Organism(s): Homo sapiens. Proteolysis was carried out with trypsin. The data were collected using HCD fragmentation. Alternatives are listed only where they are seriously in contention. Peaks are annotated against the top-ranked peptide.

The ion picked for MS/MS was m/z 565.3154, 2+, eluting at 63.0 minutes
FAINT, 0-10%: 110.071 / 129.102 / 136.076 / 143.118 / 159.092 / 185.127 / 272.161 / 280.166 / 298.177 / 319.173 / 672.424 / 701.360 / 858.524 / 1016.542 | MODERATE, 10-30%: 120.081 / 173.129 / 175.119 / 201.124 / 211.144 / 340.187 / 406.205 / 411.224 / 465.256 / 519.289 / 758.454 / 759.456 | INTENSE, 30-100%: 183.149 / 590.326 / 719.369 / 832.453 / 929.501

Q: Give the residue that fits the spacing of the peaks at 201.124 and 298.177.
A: Gap: 97.053 | Match: proline (P) | Residue mass: 97.053

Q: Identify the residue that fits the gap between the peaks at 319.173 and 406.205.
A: The match is serine (S): gap 87.032, residue mass 87.032.

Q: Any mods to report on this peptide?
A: No.

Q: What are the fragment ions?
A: y1 +R 175.12, y3 +SG 319.17, y4 +S 406.21, y5 +L 519.29, y6 +A 590.33, y7 +E 719.37, y8 +L 832.45, y9 +P 929.50, y9²⁺ 465.26, y10 +S 1016.54, b2 +LS 201.12, b3 +P 298.18, y7-H2O 701.36, b3-H2O 280.17, a2 173.13, PL-CO internal 183.15, AL internal 185.13, PL internal 211.14, ALS internal 272.16, PLE internal 340.19, PLEA internal 411.22

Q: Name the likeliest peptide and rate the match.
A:
- LSPLEALSSGR - 0.99

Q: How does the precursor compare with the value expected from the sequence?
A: The error is +2.1 ppm, given a calculated m/z of 565.3142.

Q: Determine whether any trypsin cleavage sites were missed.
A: Zero.

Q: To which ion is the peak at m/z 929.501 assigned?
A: Identity of m/z 929.501: y9 - the last 9 residues (PLEALSSGR), charge 1+.

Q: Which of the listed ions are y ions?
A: y1, y3, y4, y5, y6, y7, y8, y9 and y10.